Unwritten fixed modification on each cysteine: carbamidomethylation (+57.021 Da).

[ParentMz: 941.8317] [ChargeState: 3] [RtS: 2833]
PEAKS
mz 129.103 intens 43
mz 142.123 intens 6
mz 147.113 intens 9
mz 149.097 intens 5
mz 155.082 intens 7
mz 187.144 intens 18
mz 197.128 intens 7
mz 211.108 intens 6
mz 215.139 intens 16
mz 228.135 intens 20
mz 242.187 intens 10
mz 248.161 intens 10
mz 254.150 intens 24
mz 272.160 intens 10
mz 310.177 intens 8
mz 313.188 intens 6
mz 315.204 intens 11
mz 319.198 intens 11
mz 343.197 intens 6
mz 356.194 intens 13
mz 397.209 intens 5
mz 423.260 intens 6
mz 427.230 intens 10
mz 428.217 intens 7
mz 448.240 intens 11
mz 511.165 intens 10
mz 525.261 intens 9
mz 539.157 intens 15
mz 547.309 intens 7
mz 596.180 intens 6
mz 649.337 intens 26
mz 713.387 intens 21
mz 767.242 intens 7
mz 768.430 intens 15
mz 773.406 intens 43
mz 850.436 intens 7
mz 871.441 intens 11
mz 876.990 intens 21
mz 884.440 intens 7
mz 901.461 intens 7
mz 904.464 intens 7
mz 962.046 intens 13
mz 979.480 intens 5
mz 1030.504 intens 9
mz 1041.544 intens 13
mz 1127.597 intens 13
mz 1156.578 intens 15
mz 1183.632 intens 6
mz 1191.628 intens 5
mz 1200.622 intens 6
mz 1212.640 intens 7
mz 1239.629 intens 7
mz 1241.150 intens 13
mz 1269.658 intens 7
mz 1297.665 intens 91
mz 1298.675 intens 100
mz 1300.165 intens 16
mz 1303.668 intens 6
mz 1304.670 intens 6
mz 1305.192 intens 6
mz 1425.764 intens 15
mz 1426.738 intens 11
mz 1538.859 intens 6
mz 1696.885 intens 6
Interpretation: (ac)-KLTGAGGGGCGITLLKPGLEQPEVEATK
Certainty: strong, 90%
Competing matches: K(ac)LTGAGGGGCGITLLKPGLEQPEVEATK (very weak, 10%)
Matched intensity: 59%; Protein: Mevalonate kinase (MVK, Q03426); Position in protein: 330-357; Species: Homo sapiens; Residues whose order the peaks leave open: K1-G4, A5-G6, G7-C10, G11-I12, T13-L14, G18-L19, P22-E23
Fragment ions (top candidate): [(147.113, "y1 +K"), (248.161, "y2 +T"), (319.198, "y3 +A"), (448.240, "y4 +E"), (547.309, "y5 +V"), (773.406, "y7 +PE"), (901.461, "y8 +Q"), (1030.504, "y9 +E"), (1200.622, "y11 +GL"), (1297.665, "y12 +P"), (649.337, "y12++"), (1425.764, "y13 +K"), (713.387, "y13++"), (1538.859, "y14 +L"), (876.990, "y16++ +TL"), (962.046, "y18++ +GI"), (1127.597, "y22++"), (1191.628, "y24++ +AG"), (129.103, "y1-H2O"), (884.440, "y8-NH3"), (254.150, "LTG-H2O internal"), (272.160, "LTG internal"), (343.197, "LTGA internal"), (397.209, "PGLE internal"), (428.217, "GLEQ internal"), (1298.675, "y12 isotope")]

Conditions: Taxon: Homo sapiens. Fragmentation was done with HCD.